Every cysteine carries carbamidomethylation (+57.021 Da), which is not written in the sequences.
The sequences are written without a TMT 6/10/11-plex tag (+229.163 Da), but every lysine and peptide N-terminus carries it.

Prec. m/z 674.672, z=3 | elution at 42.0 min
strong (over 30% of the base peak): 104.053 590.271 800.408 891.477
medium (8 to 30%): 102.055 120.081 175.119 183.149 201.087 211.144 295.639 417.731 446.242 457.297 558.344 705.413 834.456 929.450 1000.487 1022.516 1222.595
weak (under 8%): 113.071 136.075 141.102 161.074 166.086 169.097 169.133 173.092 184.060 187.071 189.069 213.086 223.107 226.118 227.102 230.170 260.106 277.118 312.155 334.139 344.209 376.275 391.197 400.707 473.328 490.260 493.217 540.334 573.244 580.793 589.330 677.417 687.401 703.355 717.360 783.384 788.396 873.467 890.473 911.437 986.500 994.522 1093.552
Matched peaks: 175.119 = y1; 493.217 = y4; 590.271 = y5; 295.639 = y5++; 703.355 = y6; 800.408 = y7; 400.707 = y7++; 929.450 = y8; 1000.487 = y9; 344.209 = b1; 457.297 = b2; 558.344 = b3; 705.413 = b4; 834.456 = b5; 891.477 = b6; 1022.516 = b7; 1093.552 = b8; 1222.595 = b9; 573.244 = y5-NH3; 783.384 = y7-NH3; 911.437 = y8-H2O; 540.334 = b3-H2O; 687.401 = b4-H2O; 873.467 = b6-H2O; 677.417 = a4; 994.522 = a7; 161.074 = GM-CO internal; 173.092 = AE-CO internal; 183.149 = PL-CO internal; 187.071 = EG internal; 189.069 = GM internal; 201.087 = AE internal; 211.144 = PL internal; 227.102 = EP internal; 260.106 = GMA internal; 277.118 = FE internal; 334.139 = FEG internal; 102.055 = immonium E; 104.053 = immonium M; 120.081 = immonium F; 230.170 = intact tag
Top hit: NITFEGMAEPLPSCAR
How sure: 99%
Alternatives: none close
Modified residues: only the fixed ones | Formula: C84[13C]4H141N22[15N]O27S2 | Intensity explained: 86% | Cleavages seen: 13 of 15 | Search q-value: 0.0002 | Protein: Exopolyphosphatase (DQK91_06970, A0A6P1ZKI2) | Protein's organism: Oceanidesulfovibrio marinus

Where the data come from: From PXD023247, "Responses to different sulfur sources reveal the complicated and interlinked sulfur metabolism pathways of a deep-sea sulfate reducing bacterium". Sample organism: Oceanidesulfovibrio marinus. Sample conditions: run type: fraction series; strain: CS1; material: cells. For digestion, trypsin was used. Precursors were fragmented using HCD; instrument: Q Exactive Plus.